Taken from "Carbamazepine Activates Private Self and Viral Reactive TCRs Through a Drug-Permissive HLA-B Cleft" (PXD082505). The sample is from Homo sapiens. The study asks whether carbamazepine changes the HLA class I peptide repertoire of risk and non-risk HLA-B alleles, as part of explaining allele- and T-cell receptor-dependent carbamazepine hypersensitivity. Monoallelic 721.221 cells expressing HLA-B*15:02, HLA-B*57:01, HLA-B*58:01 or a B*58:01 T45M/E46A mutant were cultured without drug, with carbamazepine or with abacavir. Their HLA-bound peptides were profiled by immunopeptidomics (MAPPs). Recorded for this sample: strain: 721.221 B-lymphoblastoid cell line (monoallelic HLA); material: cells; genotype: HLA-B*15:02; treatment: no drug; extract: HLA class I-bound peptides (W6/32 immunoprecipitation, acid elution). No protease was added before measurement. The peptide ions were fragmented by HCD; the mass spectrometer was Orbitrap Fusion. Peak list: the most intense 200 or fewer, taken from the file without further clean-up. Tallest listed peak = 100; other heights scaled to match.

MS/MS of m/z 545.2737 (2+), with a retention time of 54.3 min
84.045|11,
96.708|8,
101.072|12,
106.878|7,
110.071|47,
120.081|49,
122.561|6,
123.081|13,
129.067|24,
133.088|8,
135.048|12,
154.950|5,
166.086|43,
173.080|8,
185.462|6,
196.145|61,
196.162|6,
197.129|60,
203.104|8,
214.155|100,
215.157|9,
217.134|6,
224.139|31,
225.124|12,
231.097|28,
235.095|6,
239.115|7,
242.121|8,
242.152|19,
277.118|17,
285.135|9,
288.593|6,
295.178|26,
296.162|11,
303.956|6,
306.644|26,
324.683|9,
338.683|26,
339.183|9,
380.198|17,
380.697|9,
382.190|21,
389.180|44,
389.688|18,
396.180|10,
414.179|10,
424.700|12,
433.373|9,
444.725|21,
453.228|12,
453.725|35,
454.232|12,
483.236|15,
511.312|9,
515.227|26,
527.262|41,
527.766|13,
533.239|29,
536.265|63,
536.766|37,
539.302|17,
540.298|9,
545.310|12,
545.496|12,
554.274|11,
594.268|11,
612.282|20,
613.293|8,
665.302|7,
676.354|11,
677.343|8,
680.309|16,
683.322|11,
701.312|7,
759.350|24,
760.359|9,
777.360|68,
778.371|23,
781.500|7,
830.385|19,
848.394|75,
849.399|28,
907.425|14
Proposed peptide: QIAPFHTEF (prob. 99%)
Mods: none | Chemical formula: C52H72N12O14 | Calculated mass: 1088.5291 Da | Precursor mass error: +3.4 ppm | Matched intensity: 66% | Bond coverage: 6 of 8 | Protein's organism: Homo sapiens | Measured neutral mass: 1088.533 Da
Labelled peaks: 214.155 a2, 848.394 y7, 777.360 y6, 536.265 prec-H2O²⁺, 120.081 imm. F, 110.071 imm. H, 389.180 y6²⁺, 166.086 y1, 536.766 prec-H2O²⁺ isotope, 453.725 b8-H2O²⁺, 224.139 b2-H2O, 533.239 y4, 849.399 y7 isotope, 231.097 int(TE), 338.683 b6-H2O²⁺, 295.178 b3-H2O, 515.227 y4-H2O, 759.350 y6-H2O, 382.190 int(PFH), 612.282 int(PFHTE), 830.385 y7-H2O, 242.152 b2, 539.302 b5-H2O, 277.118 y2-H2O, 680.309 y5, 483.236 int(PFHT), 907.425 b8-NH3, 424.700 y7²⁺, 225.124 b2-NH3, 101.072 a1, 453.228 int(APFH), 84.045 imm. E-H2O, 676.354 b6-H2O, 296.162 b3-NH3, 396.180 y3, 339.183 b6-H2O²⁺ isotope, 760.359 y6-H2O isotope, 285.135 int(FH), 215.157 a2 isotope, 203.104 int(TE-CO), 677.343 b6-NH3, 239.115 int(HT)